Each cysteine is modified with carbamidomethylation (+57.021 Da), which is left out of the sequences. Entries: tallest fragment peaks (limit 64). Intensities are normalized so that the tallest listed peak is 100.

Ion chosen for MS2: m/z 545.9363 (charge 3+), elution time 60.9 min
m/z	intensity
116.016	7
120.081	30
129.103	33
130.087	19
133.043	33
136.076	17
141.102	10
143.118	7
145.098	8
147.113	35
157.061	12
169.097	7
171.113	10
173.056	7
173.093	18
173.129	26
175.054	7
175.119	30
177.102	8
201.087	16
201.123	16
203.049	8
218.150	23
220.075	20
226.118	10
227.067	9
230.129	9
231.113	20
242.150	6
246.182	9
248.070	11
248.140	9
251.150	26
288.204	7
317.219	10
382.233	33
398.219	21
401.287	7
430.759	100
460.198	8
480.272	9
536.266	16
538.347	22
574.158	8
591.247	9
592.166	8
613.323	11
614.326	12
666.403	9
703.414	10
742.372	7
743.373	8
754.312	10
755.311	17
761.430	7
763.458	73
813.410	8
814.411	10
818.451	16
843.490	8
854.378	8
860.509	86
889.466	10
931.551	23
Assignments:
y(7)^2	430.76
y(7)	860.51
y(6)	763.46
a(1)	133.04
y(6)^2	382.23
y(1)	175.12
int HL	251.15
y(8)	931.55
y(4)	538.35
a(2)	220.08
b(2)	248.07
int GL	171.11
int PQ	226.12
int AP-CO	141.10
y(5)	666.40
b(6)	592.17
b(6)-H2O	574.16
y(7)-NH3	843.49
y(2)	288.20
int GL-CO	143.12
int DG	173.06
int AP	169.10
y(3)	401.29
int GLA	242.15
Call: CSDGDGLAPPQHLIR
Estimated confidence: 99%
Modifications: only the fixed ones | Calculated monoisotopic mass: 1634.7835 Da | Mass error: +2.2 ppm | Bond coverage: 10 of 14 | Observed mass: 1634.787 Da | Residues whose order the peaks leave open: C1-S2, D3-G6

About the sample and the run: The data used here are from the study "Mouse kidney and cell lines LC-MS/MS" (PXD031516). In terms of species, the sample is from Mus musculus. Tissue lysed, protein reduced/alkylated, digested (Trypsin/Lys-C on S-traps or LysN in urea), MCX/C18 cleanup; nanoLC C18 on Q Exactive Plus (top10 DDA) or EvoSep One with Orbitrap Fusion (DIA, 16 m/z windows). The sample: genotype: wild type. Digestion: trypsin. The peptide ions were fragmented by HCD.